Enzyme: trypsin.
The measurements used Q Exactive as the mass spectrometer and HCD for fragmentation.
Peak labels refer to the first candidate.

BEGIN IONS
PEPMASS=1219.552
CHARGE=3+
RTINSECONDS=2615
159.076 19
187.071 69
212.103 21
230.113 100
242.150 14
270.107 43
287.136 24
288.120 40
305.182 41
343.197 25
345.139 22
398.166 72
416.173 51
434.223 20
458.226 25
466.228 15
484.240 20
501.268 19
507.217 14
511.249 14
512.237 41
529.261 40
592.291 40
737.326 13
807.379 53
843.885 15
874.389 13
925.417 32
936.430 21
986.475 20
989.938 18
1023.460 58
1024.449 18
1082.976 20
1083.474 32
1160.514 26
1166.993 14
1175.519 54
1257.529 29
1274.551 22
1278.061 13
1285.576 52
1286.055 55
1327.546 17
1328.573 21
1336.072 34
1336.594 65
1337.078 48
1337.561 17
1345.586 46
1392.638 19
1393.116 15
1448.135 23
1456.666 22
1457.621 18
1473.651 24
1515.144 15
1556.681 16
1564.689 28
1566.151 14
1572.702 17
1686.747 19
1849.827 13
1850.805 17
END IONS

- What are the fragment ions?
  305.182 → y3
434.223 → y4
592.291 → y6
807.379 → y8
936.430 → y9
1023.460 → y10
512.237 → y10^2
1160.514 → y11
1274.551 → y12
1345.586 → y13
1473.651 → y14
737.326 → y14^2
1572.702 → y15
1686.747 → y16
843.885 → y16^2
1849.827 → y17
925.417 → y17^2
989.938 → y18^2
1082.976 → y19^2
1175.519 → y21^2
1285.576 → y23^2
1336.072 → y24^2
1392.638 → y25^2
1456.666 → y26^2
1564.689 → y28^2
187.071 → b2
288.120 → b3
416.173 → b4
529.261 → b5
986.475 → b9
1257.529 → y12-NH3
1328.573 → y13-NH3
1166.993 → y21-NH3^2
1448.135 → y26-NH3^2
270.107 → b3-H2O
398.166 → b4-H2O
511.249 → b5-H2O
159.076 → a2
501.268 → a5
212.103 → internal TQ-H2O
230.113 → internal TQ
242.150 → internal QI
287.136 → internal QGT
343.197 → internal TQI
345.139 → internal TDQ
458.226 → internal QITD
1083.474 → y19^2 isotope

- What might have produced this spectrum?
  GETQITDQLTGYGQWEYNVQANHSESQGTEGTK
Estimated probability: 0.99

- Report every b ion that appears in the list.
  b2, b3, b4, b5 and b9.

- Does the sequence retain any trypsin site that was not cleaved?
  Missed cleavages: none.

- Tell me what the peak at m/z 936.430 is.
  The signal at m/z 936.430 corresponds to y9, namely the last 9 residues (ESQGTEGTK), charge 1+.